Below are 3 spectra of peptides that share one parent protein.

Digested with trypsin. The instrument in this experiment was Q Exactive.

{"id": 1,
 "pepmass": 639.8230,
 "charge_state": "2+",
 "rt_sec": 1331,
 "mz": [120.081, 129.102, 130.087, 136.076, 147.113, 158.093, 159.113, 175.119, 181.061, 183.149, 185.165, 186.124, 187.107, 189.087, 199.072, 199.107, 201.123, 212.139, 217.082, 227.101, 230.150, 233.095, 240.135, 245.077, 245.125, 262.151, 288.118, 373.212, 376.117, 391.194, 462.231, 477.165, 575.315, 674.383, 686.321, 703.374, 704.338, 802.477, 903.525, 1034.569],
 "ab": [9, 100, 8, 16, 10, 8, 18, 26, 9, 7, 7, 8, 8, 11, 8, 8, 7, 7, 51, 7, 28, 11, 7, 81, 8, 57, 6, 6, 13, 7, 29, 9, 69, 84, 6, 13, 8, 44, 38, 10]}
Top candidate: DEMTKVIAESR
Reliability: 99%
Peak labels: y1-NH3 at 158.09, y1 at 175.12, int. TK-H2O at 212.14, a2 at 217.08, int. TK at 230.15, int. MT at 233.10, b2 at 245.08, y2-NH3 at 245.13, y2 at 262.15, int. AES at 288.12, b3 at 376.12, y3 at 391.19, y4 at 462.23, b4 at 477.17, y5 at 575.32, y6 at 674.38, b6-H2O at 686.32, y7 at 802.48, y8 at 903.53, y9 at 1034.57

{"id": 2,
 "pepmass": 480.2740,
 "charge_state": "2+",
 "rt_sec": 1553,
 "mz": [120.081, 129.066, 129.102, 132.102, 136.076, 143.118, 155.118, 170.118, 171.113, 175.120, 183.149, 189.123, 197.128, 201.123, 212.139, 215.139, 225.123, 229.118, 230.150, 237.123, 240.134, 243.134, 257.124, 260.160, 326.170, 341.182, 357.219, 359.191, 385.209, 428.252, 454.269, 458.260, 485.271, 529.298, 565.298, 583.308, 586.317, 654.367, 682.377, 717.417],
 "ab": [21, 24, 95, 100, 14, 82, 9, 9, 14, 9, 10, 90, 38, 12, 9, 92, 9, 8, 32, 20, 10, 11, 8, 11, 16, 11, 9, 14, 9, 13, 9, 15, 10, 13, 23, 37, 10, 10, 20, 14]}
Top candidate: EITKEVAGL
Reliability: 98%
Peak labels: int. AG at 129.07, y1 at 132.10, y2-H2O at 171.11, y2 at 189.12, int. EV-CO at 201.12, int. TK-H2O at 212.14, a2 at 215.14, b2-H2O at 225.12, int. EV at 229.12, int. TK at 230.15, b2 at 243.13, y3 at 260.16, b3-H2O at 326.17, int. TKE-H2O at 341.18, int. TKE at 359.19, int. KEVA at 428.25, b4-H2O at 454.27, int. TKEV at 458.26, b5-H2O at 583.31, b6-H2O at 682.38, y7 at 717.42

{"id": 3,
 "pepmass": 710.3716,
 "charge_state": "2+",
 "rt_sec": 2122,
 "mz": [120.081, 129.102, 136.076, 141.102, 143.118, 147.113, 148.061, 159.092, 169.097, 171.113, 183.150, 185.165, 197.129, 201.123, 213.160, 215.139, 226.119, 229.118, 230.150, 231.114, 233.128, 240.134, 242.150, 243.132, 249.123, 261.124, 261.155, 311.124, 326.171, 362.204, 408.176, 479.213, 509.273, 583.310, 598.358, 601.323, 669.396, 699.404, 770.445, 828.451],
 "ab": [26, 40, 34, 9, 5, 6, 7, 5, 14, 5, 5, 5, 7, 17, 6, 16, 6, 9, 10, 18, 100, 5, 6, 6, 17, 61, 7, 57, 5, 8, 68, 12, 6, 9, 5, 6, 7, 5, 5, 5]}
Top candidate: EITKEVAGLAPYE
Reliability: 99%
Peak labels: immonium Y at 136.08, y1 at 148.06, a2 at 215.14, int. AGL at 242.15, b2 at 243.13, y2 at 311.12, b3-H2O at 326.17, y3 at 408.18, y4 at 479.21, b5-H2O at 583.31, b5 at 601.32, b8 at 828.45

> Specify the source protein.
60S ribosomal protein L36 (AA0117_g7793, A0A177DP75, Alternaria alternata).

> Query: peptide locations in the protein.
EITKEVAGL (46-54), EITKEVAGLAPYE (46-58), DEMTKVIAESR (92-102).

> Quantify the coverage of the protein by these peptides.
Of 106 residues, they cover 24 (23%).